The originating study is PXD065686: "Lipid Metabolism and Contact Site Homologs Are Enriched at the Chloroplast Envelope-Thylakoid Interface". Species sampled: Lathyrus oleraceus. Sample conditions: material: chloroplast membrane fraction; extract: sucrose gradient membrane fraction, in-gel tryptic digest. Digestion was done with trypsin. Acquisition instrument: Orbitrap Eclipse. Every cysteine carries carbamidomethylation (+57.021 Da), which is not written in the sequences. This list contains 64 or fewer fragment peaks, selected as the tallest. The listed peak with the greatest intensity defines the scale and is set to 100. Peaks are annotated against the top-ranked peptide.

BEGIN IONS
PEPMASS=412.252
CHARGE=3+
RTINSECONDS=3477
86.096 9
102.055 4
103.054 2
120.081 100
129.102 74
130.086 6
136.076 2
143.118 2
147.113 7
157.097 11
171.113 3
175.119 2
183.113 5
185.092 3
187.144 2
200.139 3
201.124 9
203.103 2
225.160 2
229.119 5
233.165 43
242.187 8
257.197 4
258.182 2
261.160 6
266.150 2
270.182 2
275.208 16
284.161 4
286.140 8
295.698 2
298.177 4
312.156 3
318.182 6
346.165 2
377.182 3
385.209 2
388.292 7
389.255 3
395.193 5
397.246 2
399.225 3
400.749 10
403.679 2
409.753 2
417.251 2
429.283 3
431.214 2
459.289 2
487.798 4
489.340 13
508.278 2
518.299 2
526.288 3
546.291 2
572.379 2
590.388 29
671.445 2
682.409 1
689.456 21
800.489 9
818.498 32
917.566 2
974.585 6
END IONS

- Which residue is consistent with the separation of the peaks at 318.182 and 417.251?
  Gap 99.069: valine (V), residue mass 99.068.

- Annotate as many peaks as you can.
  86.10 = immonium L/I, 102.06 = immonium E, 120.08 = immonium F, 129.10 = y1-H2O, 130.09 = y1-NH3, 143.12 = LG-CO internal, 147.11 = y1, 157.10 = GV internal, 171.11 = LG internal, 183.11 = VT-H2O internal, 185.09 = TT-H2O internal, 201.12 = VT internal, 203.10 = TT internal, 229.12 = VE internal, 233.17 = a2, 242.19 = LK internal, 257.20 = y2-H2O, 258.18 = y2-NH3, 261.16 = b2, 270.18 = LGV internal, 275.21 = y2, 286.14 = GVE internal, 295.70 = y5++, 318.18 = b3, 385.21 = GVEV internal, 388.29 = y3, 389.26 = a4, 399.23 = LGVE internal, 400.75 = y7-H2O++, 409.75 = y7++, 417.25 = b4, 431.21 = EVTT internal, 459.29 = y8++, 487.80 = y9++, 489.34 = y4, 518.30 = a5, 546.29 = b5, 572.38 = y5-H2O, 590.39 = y5, 671.45 = y6-H2O, 689.46 = y6, 800.49 = y7-H2O, 818.50 = y7, 917.57 = y8, 974.59 = y9

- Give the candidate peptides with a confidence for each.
  #1 FLGVEVTTLKK [very high]

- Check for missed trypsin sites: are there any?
  After K10; 1 in total.

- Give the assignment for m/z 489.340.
  The signal at m/z 489.340 corresponds to y4, namely the last 4 residues (TLKK), charge 1+.

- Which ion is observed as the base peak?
  That's immonium F at m/z 120.081, in other words the immonium ion of phenylalanine.

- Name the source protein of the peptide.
  ADP,ATP carrier protein (KIW84_058264, A0A9D5AM61, Pisum sativum), residues 99 to 109.